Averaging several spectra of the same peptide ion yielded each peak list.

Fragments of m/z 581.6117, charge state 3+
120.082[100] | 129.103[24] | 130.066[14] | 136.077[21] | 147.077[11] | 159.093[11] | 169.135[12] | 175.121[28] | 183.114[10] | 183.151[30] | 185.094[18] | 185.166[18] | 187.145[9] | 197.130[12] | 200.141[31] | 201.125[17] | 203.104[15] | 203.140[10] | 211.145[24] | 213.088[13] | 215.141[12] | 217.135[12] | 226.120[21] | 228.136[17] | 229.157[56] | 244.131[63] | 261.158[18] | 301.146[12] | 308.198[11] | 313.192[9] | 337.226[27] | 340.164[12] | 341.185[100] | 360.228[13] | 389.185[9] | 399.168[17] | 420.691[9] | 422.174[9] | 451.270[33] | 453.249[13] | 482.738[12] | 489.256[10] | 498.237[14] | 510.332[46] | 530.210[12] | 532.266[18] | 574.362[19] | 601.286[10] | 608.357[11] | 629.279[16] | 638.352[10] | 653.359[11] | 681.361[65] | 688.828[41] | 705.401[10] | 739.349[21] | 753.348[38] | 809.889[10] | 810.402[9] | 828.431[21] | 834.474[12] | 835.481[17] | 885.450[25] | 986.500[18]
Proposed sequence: MPDWVQTGFTEYLR - 99%
Modified residues: none; Cleavages seen: 8 of 13; From protein: Ribosomal RNA large subunit methyltransferase H (rlmH, P0A8I8); Protein positions: 12-25; Species: Escherichia coli; Order taken from the database: M1-W4, T10-E11, Y12-L13
Labelled peaks: 120.08 imm(F); 136.08 imm(Y); 159.09 imm(W); 175.12 y1; 341.19 y5^2; 399.17 internal PDW; 451.27 y3; 498.24 internal PDWV; 530.21 b4; 601.29 a5; 629.28 b5; 681.36 y5; 828.43 y6; 885.45 y7; 986.50 y8

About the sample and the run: The sample was sourced from Escherichia coli. Peptide fragmentation: HCD.